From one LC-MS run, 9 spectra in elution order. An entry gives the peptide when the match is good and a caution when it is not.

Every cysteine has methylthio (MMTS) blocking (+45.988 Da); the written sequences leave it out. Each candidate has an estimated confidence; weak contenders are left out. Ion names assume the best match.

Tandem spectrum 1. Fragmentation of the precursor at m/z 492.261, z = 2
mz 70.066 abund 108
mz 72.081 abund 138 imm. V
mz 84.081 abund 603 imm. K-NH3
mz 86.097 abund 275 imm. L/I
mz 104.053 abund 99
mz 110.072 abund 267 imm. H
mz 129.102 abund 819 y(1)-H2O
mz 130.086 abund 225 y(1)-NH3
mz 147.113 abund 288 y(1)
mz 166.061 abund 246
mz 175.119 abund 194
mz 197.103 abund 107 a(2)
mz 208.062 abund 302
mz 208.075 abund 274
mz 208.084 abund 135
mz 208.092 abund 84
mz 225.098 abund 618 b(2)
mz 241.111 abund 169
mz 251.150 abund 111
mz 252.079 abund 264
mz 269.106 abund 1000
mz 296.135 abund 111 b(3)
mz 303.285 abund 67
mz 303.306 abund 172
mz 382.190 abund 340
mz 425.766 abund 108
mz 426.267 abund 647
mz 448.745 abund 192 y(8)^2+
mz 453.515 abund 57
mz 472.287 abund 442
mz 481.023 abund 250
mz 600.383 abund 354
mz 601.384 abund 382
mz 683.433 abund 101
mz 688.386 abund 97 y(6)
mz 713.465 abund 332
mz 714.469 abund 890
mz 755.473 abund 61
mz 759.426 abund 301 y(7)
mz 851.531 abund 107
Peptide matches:
#1 SHAVEEALK	0.98
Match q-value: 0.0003
Order taken from the database: V4-L8

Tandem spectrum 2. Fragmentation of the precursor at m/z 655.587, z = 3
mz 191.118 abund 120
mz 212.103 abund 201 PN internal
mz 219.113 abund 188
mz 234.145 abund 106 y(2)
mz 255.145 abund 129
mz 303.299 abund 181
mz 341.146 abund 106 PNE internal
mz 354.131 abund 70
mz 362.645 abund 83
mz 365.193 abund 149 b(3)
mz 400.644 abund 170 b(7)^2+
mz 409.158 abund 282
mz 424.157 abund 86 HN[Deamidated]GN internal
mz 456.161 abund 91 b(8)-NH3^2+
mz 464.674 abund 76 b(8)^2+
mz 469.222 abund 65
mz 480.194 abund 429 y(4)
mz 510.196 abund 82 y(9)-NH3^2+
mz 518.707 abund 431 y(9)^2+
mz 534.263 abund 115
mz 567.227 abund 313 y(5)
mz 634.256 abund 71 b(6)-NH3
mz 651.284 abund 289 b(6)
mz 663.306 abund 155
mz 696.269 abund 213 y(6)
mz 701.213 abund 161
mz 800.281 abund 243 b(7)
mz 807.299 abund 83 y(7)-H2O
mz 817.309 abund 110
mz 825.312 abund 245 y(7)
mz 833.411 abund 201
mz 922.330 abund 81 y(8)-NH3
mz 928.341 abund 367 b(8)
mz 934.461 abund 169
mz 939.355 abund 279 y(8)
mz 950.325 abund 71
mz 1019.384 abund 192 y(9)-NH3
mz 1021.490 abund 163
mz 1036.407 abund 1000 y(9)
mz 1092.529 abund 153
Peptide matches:
#1 VQHN[Deamidated]GNCQPNEESPCSK with an M+1 precursor	0.75
#2 VQHNGN[Deamidated]CQPNEESPCSK with an M+1 precursor	0.10

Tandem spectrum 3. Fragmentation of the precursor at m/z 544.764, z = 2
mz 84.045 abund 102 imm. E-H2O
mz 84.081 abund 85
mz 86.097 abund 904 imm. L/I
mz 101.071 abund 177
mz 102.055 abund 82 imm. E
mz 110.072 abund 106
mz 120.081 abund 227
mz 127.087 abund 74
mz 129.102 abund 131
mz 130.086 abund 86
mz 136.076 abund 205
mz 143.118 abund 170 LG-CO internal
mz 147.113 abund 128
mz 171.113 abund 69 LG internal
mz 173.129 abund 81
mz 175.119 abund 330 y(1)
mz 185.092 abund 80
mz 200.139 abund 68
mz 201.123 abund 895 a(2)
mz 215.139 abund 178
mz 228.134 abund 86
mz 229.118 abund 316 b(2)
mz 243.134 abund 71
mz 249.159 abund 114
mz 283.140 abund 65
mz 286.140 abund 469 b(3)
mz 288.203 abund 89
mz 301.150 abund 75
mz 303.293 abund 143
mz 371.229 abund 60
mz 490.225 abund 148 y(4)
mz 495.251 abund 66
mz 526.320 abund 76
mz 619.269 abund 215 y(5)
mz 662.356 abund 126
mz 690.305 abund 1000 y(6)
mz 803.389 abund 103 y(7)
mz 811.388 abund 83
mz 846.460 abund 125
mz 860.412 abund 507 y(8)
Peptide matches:
#1 DLGIAEEADR	0.99
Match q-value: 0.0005
Order taken from the database: D1-L2, E7-D9

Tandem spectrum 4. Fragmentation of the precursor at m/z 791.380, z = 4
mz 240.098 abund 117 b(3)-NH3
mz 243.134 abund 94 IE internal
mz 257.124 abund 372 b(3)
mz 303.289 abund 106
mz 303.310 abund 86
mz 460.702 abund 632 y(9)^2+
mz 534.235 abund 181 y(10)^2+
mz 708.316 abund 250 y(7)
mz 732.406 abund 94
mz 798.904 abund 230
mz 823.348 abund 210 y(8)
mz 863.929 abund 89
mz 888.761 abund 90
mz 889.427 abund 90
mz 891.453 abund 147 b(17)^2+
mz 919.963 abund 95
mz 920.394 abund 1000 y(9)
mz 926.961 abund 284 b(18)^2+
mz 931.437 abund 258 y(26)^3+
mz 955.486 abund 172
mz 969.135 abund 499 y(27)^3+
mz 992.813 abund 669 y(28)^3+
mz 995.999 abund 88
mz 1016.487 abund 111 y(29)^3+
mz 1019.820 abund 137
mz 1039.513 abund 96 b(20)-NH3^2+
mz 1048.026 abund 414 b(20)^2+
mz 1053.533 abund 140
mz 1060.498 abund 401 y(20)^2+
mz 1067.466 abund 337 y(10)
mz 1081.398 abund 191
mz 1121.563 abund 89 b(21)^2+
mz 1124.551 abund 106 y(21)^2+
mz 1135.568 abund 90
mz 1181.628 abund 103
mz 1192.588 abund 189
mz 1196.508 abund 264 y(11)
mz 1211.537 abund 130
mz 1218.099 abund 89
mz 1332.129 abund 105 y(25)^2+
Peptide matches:
#1 NAAIENDSVKPTRPSSNAIEFPDANCAGVK with an M+1 precursor	0.90
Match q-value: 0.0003
Order taken from the database: N6-V9, P11-N17, A24-K30

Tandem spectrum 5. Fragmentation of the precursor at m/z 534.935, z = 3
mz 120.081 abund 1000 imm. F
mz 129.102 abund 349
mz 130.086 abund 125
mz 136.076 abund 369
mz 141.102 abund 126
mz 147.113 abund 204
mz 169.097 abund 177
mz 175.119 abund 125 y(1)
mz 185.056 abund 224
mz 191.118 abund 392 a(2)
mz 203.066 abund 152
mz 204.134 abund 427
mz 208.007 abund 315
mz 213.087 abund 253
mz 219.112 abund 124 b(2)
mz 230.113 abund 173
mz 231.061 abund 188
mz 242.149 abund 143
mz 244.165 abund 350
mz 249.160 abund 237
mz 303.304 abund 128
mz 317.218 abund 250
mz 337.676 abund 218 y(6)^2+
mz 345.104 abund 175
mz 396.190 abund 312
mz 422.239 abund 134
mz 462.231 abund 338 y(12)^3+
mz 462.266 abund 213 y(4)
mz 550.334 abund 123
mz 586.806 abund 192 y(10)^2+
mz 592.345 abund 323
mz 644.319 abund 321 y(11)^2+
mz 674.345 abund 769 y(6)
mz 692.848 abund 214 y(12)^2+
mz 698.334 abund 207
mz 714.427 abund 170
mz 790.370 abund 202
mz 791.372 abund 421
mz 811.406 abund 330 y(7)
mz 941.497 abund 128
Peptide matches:
#1 FAPDFTLHPDVSTR	0.99
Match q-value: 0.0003
Order taken from the database: F1-A2, F5-L7, P9-D10, V11-T13

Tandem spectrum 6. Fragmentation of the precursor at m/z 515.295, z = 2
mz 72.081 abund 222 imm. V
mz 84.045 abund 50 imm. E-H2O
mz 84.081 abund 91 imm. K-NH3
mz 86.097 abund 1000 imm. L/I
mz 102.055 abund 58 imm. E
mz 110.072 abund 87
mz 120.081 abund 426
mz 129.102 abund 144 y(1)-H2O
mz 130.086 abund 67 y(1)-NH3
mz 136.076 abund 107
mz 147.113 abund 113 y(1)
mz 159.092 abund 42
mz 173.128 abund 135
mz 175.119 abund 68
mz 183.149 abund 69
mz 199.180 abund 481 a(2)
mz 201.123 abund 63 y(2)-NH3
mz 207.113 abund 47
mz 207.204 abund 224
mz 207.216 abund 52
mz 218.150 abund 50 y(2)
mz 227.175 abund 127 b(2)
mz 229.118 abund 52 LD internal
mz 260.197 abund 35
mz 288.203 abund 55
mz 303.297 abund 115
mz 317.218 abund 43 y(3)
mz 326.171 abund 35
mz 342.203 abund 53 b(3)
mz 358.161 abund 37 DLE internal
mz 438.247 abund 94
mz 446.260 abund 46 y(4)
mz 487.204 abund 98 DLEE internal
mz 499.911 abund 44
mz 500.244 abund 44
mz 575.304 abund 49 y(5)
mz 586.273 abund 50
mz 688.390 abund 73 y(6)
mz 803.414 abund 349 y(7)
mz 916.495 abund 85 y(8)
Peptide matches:
#1 LLDLEEVAK	0.99
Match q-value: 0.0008
Order taken from the database: none

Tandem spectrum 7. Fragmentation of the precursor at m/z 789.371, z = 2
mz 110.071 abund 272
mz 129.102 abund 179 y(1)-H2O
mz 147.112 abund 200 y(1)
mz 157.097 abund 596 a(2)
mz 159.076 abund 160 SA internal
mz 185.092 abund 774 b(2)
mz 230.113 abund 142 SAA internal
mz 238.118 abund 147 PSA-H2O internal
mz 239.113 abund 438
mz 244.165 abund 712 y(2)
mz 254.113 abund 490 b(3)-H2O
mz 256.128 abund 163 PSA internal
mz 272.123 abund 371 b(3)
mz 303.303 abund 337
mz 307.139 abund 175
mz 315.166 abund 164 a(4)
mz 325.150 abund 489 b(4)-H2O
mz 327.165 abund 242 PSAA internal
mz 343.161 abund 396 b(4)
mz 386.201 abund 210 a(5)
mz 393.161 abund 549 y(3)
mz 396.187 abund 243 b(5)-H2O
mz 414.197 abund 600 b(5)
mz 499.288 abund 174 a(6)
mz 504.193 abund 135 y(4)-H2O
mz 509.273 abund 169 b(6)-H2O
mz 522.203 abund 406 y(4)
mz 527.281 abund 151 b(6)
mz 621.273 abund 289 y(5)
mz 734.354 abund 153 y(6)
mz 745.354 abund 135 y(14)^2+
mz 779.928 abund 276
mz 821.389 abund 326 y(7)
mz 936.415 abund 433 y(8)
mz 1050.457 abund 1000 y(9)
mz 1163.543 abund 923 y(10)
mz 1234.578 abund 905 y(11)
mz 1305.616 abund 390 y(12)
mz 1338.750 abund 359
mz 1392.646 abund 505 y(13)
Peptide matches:
#1 SPSAALNDSLVECPK with an M+1 precursor	0.99
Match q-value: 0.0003
Order taken from the database: none

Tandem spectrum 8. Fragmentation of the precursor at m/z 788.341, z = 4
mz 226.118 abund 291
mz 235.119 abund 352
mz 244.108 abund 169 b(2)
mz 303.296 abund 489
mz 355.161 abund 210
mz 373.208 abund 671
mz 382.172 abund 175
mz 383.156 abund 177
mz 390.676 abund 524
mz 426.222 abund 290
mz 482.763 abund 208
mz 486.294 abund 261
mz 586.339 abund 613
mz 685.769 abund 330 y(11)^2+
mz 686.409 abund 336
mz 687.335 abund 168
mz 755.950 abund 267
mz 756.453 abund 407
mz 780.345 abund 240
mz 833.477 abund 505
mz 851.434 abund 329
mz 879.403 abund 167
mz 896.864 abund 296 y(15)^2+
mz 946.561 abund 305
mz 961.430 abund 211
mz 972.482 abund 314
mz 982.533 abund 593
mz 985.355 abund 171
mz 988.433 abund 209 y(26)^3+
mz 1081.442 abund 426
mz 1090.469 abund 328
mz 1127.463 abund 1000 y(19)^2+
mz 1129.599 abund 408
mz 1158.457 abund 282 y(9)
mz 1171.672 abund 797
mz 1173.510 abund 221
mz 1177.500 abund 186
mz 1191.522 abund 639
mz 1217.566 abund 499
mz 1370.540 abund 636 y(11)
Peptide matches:
#1 WGATFPHVPNYSPSTHPN[Deamidated]EGLEENYCR with an M+1 precursor	0.35

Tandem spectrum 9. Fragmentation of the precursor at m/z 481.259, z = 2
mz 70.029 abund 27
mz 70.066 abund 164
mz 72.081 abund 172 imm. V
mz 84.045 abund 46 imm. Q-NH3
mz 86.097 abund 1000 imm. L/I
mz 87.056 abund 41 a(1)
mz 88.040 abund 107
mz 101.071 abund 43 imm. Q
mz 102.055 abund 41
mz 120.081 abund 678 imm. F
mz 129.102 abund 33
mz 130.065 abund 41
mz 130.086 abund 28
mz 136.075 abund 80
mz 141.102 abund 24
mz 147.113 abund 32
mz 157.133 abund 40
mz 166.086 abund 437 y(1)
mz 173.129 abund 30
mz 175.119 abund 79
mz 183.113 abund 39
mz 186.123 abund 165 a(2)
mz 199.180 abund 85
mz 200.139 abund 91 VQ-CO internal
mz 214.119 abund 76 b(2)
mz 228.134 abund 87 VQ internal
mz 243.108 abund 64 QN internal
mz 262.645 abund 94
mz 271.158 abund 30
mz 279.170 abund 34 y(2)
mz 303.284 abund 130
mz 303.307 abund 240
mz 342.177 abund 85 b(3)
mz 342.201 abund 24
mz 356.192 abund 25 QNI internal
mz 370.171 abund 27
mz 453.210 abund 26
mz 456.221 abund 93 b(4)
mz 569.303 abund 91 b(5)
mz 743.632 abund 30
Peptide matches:
#1 NVQNINLF	0.99
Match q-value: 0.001
Order taken from the database: N1-V2

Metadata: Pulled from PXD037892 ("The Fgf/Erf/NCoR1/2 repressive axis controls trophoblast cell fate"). In terms of species, the sample is from Mus musculus. Recorded for this sample: strain: TSGFP trophoblast stem cell line; material: trophoblast stem cells; genotype: Tbl1x-3xFlag overexpression; treatment: PD0325901; dose: 3 µM; extract: anti-FLAG co-immunoprecipitation of nuclear extract, on-bead digest; method: Q Exactive HF. Digest: trypsin. Fragmentation | HCD.